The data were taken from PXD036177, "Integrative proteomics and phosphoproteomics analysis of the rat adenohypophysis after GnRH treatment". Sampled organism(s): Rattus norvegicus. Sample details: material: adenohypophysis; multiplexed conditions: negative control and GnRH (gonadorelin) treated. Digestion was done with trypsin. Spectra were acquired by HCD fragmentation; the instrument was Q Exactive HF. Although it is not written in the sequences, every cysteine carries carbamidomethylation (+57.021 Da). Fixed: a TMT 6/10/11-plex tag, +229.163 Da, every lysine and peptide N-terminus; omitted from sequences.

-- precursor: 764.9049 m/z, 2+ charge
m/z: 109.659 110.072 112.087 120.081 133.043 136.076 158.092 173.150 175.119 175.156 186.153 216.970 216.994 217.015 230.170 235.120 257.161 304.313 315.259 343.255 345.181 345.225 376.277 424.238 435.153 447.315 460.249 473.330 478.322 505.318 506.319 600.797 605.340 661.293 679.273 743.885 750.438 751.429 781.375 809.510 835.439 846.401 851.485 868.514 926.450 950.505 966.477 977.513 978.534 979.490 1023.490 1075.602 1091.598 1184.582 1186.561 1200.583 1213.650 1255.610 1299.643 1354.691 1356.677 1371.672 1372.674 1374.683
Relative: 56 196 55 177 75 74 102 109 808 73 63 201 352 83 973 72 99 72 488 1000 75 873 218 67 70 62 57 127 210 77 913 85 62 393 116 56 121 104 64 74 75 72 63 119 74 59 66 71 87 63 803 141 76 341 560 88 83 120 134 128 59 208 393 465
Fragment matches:
175.12 → y1 +R
345.23 → y3 +AV
460.25 → y4 +D
1023.49 → y8
1186.56 → y9 +Y
343.26 → b1 +L
506.32 → b2 +Y
750.44 → b4 +PF
851.49 → b5 +T
1184.58 → b7 +W(diox)D
1255.61 → b8 +A
1354.69 → b9 +V
158.09 → y1-NH3
257.16 → y2-NH3
661.29 → y5-NH3
315.26 → a1
478.32 → a2
435.15 → int(TW(diox)D)
679.27 → int(PFTW(diox)D)
112.09 → imm R-NH3
120.08 → imm F
136.08 → imm Y
230.17 → whole tag
Rank 1: LYPFTW(diox)DAVR - strong, 90%
Elemental formula: C70[13C]4H106N15[15N]O19
Share of listed intensity explained: 64%
Backbone bonds with an ion: 8 of 9
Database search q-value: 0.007
Precursor neutral mass: 1527.795 Da
Residues the ladder does not order: P3-F4